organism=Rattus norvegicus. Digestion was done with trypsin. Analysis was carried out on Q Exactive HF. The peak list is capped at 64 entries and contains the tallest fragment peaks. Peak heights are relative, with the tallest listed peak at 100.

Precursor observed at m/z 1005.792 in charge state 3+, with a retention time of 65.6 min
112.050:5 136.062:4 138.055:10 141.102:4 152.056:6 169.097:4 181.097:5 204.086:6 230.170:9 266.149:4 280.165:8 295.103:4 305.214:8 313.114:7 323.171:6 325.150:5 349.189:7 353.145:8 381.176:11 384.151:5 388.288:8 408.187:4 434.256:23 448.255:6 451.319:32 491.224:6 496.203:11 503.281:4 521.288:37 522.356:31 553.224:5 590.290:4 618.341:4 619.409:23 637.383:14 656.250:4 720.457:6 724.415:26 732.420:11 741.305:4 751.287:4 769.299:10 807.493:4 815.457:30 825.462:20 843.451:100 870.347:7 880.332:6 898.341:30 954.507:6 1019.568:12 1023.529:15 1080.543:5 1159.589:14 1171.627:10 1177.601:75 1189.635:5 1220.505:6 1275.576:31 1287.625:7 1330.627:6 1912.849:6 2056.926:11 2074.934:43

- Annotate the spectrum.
  451.32 = y1, 522.36 = y2, 637.38 = y3, 724.42 = y4, 825.46 = y5, 954.51 = y6, 1275.58 = y9, 434.26 = b1, 521.29 = b2, 618.34 = b3, 843.45 = b5, 1023.53 = y7-H3PO4, 1080.54 = y8-H3PO4, 1177.60 = y9-H3PO4, 2074.93 = y18-H3PO4, 503.28 = b2-H2O, 815.46 = a5, 141.10 = int PA-CO, 169.10 = int PA, 266.15 = int PPA, 323.17 = int PPQ, 381.18 = int PPAD, 496.20 = int PPADD, 553.22 = int PPADDG, 305.21 = tag ion

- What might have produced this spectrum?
  [TMTpro]-ESPPQPPADDGSEEPGS[Phospho]ETSDAK[TMTpro] [confident]

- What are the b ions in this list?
  b1, b2, b3 and b5.

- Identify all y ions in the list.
  y1, y2, y3, y4, y5, y6 and y9.

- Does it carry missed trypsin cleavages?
  Missed sites: 0.